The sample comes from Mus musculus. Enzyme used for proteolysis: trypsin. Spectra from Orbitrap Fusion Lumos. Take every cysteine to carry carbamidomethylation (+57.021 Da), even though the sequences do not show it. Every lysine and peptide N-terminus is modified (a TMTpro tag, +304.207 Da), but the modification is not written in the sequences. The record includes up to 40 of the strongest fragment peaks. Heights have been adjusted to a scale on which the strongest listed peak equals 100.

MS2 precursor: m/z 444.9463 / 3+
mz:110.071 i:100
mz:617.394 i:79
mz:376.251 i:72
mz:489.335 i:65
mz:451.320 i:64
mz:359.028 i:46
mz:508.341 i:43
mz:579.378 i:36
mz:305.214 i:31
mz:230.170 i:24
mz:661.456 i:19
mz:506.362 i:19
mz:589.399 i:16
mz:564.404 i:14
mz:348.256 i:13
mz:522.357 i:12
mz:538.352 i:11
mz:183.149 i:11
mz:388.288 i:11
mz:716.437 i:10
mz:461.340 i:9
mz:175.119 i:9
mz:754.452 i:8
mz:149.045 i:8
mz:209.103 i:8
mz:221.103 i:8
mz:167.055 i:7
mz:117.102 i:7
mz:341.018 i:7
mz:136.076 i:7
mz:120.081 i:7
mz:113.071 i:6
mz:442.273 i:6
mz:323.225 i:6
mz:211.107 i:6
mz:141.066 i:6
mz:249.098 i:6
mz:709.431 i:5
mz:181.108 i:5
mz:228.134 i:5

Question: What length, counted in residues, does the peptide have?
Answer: Number of residues: 7.

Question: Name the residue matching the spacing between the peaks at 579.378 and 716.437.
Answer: Taking the difference yields 137.059, in agreement with histidine (H), residue mass 137.059.

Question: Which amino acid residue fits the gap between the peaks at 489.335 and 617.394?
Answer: The gap is 128.059, which matches glutamine (Q), residue mass 128.059.

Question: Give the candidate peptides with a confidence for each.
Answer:
* ALQHAGK	0.99

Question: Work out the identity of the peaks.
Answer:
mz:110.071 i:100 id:imm. H
mz:617.394 i:79 id:b3
mz:376.251 i:72 id:b1
mz:489.335 i:65 id:b2
mz:451.320 i:64 id:y1
mz:359.028 i:46 id:?
mz:508.341 i:43 id:y2
mz:579.378 i:36 id:y3
mz:305.214 i:31 id:tag ion
mz:230.170 i:24 id:?
mz:661.456 i:19 id:?
mz:506.362 i:19 id:?
mz:589.399 i:16 id:a3
mz:564.404 i:14 id:?
mz:348.256 i:13 id:a1
mz:522.357 i:12 id:?
mz:538.352 i:11 id:?
mz:183.149 i:11 id:?
mz:388.288 i:11 id:?
mz:716.437 i:10 id:y4
mz:461.340 i:9 id:a2
mz:175.119 i:9 id:?
mz:754.452 i:8 id:b4
mz:149.045 i:8 id:?
mz:209.103 i:8 id:int(HA)
mz:221.103 i:8 id:?
mz:167.055 i:7 id:?
mz:117.102 i:7 id:?
mz:341.018 i:7 id:?
mz:136.076 i:7 id:?
mz:120.081 i:7 id:?
mz:113.071 i:6 id:?
mz:442.273 i:6 id:?
mz:323.225 i:6 id:?
mz:211.107 i:6 id:?
mz:141.066 i:6 id:?
mz:249.098 i:6 id:?
mz:709.431 i:5 id:?
mz:181.108 i:5 id:int(HA-CO)
mz:228.134 i:5 id:?

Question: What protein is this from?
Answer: Wings apart-like protein homolog (Wapl, Q65Z40), residues 1118 to 1124.

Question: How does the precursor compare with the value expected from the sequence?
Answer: That is an error of 0.0 ppm, since the calculated m/z is 444.9463.

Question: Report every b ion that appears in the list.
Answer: b1, b2, b3 and b4.